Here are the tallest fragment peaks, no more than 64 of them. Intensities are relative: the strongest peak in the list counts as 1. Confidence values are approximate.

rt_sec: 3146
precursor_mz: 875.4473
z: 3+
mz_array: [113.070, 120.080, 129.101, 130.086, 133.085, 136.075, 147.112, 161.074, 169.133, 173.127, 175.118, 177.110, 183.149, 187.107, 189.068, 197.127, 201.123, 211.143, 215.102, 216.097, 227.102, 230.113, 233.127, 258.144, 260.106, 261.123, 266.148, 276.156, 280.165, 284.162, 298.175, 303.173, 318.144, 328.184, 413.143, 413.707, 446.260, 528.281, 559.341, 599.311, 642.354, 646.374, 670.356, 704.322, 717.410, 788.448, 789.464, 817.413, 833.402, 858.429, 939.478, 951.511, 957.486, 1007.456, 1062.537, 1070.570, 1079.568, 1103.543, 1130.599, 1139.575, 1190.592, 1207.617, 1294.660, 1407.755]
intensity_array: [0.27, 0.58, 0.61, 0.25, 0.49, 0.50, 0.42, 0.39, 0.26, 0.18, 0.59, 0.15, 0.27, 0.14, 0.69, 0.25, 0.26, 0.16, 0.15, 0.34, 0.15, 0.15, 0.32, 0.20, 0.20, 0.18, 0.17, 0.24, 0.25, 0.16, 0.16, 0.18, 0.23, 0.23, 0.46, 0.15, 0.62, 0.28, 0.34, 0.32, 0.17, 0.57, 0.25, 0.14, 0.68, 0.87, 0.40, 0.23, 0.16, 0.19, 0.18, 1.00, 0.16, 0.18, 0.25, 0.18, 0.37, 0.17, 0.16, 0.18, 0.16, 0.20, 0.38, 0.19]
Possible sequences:
1. GMAPYGPLAASSLLSQQYAASLGLEK at M+1 90%
Formula: C117H187N29O37S | Theoretical neutral mass: 2622.3363 Da | Explained intensity: 59% | Measured neutral mass: 2623.320 Da (M+1 peak)
What each peak is: 129.101 y1-18 | 130.086 y1-17 | 136.075 Y immonium | 147.112 y1 | 161.074 a2 | 173.127 SL-28 internal | 183.149 PL-28 internal | 189.068 b2 | 201.123 SL internal | 211.143 PL internal | 216.097 SQ internal | 230.113 AAS internal | 233.127 PY-28 internal | 258.144 y2-18 | 260.106 b3 | 261.123 PY internal | 276.156 y2 | 318.144 PYG internal | 446.260 y4 | 528.281 PYGPL internal | 559.341 y5 | 646.374 y6 | 717.410 y7 | 788.448 y8 | 951.511 y9 | 1062.537 y10-17 | 1079.568 y10 | 1190.592 y11-17 | 1207.617 y11 | 1294.660 y12 | 1407.755 y13

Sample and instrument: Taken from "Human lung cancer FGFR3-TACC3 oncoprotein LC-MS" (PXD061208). Sample source (organism): Homo sapiens. The sample: strain: A549; material: cell lysate immunoprecipitate; extract: anti-FLAG immunoprecipitation. Peptides were generated by digestion with trypsin. The mass spectrometer used was Orbitrap Exploris 480, with HCD as the fragmentation method.